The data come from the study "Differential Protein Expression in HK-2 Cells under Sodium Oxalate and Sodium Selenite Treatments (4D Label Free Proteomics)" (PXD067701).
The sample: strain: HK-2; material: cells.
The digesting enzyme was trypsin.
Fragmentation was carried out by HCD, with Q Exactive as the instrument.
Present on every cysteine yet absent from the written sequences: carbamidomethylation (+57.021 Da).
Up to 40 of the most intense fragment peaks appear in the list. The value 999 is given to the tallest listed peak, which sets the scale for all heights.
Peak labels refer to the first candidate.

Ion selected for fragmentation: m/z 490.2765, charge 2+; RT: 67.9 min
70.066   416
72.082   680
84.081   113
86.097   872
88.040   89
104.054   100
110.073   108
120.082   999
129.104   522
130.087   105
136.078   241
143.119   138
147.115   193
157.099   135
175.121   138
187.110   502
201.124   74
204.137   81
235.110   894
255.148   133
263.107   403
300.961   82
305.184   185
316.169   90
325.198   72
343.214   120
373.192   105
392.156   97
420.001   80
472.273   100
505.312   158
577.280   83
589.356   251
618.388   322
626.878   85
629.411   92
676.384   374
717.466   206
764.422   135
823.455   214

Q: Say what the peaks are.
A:
70.066  imm P
72.082  imm V
120.082  imm F
129.104  a2+
157.099  b2+
175.121  y1+
187.110  SV internal
235.110  FS internal
255.148  y2-NH3+
316.169  FAP internal
343.214  y3+
373.192  b4-H2O+
472.273  y4-H2O+
589.356  y5+
676.384  y6+
823.455  y7+

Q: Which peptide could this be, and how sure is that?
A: GVFSVFAPR (confidence 0.99)

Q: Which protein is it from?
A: Structural maintenance of chromosomes flexible hinge domain-containing protein 1 (SMCHD1, A6NHR9), residues 1328 to 1336.

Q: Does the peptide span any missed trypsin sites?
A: Zero missed sites.

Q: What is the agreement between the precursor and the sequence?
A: Theory gives m/z 490.2716; the error is then +9.9 ppm.